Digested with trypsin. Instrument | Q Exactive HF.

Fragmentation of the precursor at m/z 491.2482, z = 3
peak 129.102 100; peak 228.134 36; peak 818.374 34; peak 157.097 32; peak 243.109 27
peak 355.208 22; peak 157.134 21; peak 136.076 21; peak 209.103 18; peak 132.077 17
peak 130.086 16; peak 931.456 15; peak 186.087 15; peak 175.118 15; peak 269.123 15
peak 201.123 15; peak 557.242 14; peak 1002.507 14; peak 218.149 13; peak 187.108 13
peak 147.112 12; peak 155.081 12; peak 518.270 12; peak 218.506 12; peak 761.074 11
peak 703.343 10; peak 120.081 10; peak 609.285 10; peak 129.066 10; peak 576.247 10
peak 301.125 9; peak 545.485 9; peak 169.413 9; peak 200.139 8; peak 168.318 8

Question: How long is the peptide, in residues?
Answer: Residues: 15.

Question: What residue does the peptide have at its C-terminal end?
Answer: That is lysine (K).

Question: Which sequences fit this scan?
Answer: GGQAGVALDANYHAK
Match confidence: near certain, 99%

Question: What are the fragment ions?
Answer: 129.102 is y1-H2O, 130.086 is y1-NH3, 136.076 is imm(Y), 147.112 is y1, 200.139 is y2-H2O, 201.123 is y2-NH3, 218.149 is y2, 228.134 is int(AGV), 243.109 is b3, 355.208 is y3, 518.270 is y4, 703.343 is y6, 818.374 is y7, 931.456 is y8, 1002.507 is y9

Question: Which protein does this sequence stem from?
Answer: Probable leucine aminopeptidase 2 (lap2, Q4WFX9, Aspergillus fumigatus), residues 416 to 430; number of other genes with the same peptide: 3.